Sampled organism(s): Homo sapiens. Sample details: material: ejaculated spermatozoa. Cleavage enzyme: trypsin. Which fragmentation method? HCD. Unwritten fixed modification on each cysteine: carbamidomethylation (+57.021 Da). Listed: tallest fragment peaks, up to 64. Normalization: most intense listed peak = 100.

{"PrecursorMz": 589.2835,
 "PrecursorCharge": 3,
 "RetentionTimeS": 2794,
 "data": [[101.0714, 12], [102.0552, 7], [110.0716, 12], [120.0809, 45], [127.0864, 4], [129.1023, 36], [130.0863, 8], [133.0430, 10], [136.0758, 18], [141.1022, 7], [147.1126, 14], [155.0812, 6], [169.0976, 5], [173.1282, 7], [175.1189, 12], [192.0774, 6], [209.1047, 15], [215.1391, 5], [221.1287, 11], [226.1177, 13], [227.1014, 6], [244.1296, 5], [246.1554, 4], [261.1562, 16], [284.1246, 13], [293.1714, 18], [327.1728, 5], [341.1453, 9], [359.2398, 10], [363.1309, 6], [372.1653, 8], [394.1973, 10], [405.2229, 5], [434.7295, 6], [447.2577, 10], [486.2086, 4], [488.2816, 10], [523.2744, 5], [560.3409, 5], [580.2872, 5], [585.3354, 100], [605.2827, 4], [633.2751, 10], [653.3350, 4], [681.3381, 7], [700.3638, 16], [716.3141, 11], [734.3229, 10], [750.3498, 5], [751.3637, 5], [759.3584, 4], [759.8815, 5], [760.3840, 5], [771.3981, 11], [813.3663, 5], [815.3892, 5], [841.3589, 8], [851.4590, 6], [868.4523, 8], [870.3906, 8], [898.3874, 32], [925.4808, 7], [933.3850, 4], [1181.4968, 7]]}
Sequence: TFREFCGPADPEIAR - secure
Chemical formula: C77H116N22O24S | Calculated monoisotopic mass: 1764.8254 Da | Explained intensity: 60% | Bond coverage: 12 of 14 | Protein match: Nucleoside diphosphate kinase homolog 7 (NME7, Q9Y5B8) | Organism: Homo sapiens | Order taken from the database: T1-F2, E4-F5
Interpreted peaks:
585.3354,y5
120.0809,immonium F
898.3874,b7
293.1714,y5++
700.3638,y6
284.1246,internal PAD
226.1177,internal GPA
175.1189,y1
221.1287,a2
771.3981,y7
359.2398,y3
488.2816,y4
133.0430,immonium C(cam)
341.1453,internal GPAD
870.3906,a7
841.3589,b6
868.4523,y8
681.3381,b5
1181.4968,b10
925.4808,y9
141.1022,internal PA-CO
102.0552,immonium E
434.7295,y8++
227.1014,internal PE
155.0812,internal GP
169.0976,internal PA
813.3663,a6
750.3498,y13-H2O++
580.2872,internal FREF
405.2229,b3
759.3584,y13++
127.0864,internal GP-CO
246.1554,y2